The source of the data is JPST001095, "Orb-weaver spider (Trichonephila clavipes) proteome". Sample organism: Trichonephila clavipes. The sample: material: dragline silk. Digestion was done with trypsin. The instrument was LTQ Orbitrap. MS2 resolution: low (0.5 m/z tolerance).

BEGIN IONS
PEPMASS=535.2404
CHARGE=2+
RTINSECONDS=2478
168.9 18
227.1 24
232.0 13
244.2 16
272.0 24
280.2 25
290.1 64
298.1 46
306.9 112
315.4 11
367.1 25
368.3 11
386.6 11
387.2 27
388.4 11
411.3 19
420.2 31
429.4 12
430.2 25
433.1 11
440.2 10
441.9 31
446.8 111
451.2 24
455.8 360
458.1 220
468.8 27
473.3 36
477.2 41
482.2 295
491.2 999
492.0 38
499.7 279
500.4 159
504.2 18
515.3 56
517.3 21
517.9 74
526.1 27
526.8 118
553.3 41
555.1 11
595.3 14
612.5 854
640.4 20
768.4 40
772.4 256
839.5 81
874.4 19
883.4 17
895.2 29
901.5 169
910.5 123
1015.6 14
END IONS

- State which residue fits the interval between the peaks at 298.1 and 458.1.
  For a gap of 160.0, the match is cysteine (C) with carbamidomethylation, with residue mass 160.0.

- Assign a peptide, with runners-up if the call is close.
  APEC(cam)PPNER
Match probability: 0.99

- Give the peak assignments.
  612.5 [y5], 499.7 [y8(2+)], 772.4 [y6], 458.1 [b4], 901.5 [y7], 306.9 [y5(2+)], 515.3 [y4], 298.1 [b3], 895.2 [b8], 430.2 [a4], 280.2 [b3-H2O], 451.2 [y7(2+)]

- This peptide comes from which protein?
  TIL domain-containing protein (TNCV_4989841, A0A8X7BHG1), residues 44 to 52.

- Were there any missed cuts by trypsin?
  The peptide contains none.

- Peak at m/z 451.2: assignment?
  m/z 451.2, ion y7(2+), the last 7 residues (ECPPNER), charge 2+.

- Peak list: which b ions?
  b3, b4 and b8.